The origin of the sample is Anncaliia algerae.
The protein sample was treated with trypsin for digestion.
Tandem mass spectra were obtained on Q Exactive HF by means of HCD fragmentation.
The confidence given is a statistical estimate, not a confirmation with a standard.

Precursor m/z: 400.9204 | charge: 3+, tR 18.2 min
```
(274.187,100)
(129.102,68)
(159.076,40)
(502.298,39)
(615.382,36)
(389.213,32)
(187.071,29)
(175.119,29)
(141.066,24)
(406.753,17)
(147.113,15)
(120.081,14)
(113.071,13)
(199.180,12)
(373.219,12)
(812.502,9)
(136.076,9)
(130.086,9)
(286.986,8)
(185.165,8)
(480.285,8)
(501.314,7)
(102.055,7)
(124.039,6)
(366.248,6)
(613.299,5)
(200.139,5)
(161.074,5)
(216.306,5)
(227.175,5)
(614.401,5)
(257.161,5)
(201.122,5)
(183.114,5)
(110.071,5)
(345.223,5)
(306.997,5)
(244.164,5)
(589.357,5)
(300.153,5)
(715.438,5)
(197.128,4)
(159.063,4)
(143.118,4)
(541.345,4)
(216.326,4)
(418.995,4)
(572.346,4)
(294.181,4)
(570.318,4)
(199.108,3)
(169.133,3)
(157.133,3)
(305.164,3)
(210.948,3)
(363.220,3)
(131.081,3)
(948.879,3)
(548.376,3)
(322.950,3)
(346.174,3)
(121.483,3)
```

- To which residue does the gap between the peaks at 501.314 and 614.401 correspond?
  Observed 113.087, residue mass 113.084, matched to leucine or isoleucine (L/I).

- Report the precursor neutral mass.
  1199.739 Da, calculated as (m/z − 1.00728) × 3.

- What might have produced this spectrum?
  IKFPTIKPTR - 0.99

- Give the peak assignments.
  175.119,y1
373.219,y3
501.314,y4
614.401,y5
812.502,y7
406.753,y7²⁺
480.285,y8²⁺
294.181,b5²⁺
120.081,imm(F)